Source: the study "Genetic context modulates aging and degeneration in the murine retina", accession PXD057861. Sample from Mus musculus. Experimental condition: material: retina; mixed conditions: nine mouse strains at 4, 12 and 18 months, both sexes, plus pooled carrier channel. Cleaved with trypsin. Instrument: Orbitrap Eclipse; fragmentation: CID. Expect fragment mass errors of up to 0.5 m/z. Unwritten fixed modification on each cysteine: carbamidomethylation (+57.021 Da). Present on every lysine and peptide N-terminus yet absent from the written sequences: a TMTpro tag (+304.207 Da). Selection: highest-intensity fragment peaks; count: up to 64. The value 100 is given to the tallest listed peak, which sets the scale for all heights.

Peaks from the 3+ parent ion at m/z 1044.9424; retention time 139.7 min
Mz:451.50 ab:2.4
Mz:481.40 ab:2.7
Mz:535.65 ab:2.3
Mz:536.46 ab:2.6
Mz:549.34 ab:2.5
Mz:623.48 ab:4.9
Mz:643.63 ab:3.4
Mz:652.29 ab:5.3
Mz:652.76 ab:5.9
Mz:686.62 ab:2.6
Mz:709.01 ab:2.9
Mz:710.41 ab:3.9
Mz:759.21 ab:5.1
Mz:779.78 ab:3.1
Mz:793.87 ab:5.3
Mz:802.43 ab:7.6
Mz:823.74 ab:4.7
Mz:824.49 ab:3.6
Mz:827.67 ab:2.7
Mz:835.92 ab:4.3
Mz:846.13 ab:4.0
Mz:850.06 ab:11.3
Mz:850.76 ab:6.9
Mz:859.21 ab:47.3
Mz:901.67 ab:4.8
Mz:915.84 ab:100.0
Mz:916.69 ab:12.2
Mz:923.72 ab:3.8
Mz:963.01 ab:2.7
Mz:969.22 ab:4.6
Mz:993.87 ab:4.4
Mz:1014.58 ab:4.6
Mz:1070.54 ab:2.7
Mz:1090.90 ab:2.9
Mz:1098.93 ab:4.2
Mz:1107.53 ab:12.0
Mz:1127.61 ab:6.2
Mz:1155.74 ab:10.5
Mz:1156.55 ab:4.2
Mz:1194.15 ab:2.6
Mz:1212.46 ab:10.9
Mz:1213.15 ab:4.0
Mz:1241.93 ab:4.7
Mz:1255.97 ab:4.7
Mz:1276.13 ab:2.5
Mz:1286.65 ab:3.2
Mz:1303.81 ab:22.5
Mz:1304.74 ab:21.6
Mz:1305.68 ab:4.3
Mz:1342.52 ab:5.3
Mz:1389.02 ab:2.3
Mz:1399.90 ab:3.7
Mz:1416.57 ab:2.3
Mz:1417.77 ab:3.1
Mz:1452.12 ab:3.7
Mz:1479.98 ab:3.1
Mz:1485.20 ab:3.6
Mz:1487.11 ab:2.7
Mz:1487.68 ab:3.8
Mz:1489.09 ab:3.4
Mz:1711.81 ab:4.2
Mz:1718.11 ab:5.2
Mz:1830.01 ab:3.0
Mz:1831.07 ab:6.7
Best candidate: AKFDGIFESLLPVNGLLSGDK (prob. 99%)
Modified residues: only the fixed ones | Precursor error: +0.0 ppm | Intensity explained: 57% | Bond coverage: 8 of 20 | Order taken from the database: A1-G5, I6-L10, P12-V13, N14-L16, G19-D20
Fragment ions:
451.50 → y1
549.34 → y2-NH3
623.48 → y3
709.01 → y11++
710.41 → y4
850.06 → b10-H2O++
859.21 → b10++
915.84 → b11++
1107.53 → y8
1127.61 → b5
1155.74 → b16++
1212.46 → b17++
1255.97 → b18++
1303.81 → y10
1304.74 → y10 M+1
1830.01 → b11